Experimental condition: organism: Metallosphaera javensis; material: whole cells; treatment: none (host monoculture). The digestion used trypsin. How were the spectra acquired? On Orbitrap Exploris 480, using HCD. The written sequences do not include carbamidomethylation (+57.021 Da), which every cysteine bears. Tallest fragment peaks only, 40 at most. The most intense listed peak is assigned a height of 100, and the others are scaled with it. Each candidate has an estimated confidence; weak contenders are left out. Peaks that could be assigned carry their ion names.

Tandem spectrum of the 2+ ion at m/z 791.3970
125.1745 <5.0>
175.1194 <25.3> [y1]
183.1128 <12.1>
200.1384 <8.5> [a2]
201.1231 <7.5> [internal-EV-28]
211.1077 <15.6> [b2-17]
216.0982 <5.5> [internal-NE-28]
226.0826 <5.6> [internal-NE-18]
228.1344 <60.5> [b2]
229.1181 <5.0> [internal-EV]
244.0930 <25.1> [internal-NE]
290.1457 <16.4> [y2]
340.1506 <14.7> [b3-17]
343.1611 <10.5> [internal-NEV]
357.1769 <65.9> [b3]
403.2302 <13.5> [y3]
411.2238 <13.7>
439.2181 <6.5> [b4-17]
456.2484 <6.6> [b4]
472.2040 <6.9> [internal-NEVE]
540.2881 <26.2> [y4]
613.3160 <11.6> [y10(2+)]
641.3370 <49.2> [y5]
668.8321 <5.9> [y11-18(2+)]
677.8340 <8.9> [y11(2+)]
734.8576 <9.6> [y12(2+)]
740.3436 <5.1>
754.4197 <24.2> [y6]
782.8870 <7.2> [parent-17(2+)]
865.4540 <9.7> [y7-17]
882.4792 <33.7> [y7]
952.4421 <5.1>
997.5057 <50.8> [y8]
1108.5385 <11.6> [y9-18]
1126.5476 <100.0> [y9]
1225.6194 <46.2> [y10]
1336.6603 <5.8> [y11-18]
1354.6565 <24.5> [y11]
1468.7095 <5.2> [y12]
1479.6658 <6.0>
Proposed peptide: LNEVEDQITHIDR, probability 0.99
Elemental formula: C66H108N20O25; Explained intensity: 94%; Bonds covered: 12 of 12; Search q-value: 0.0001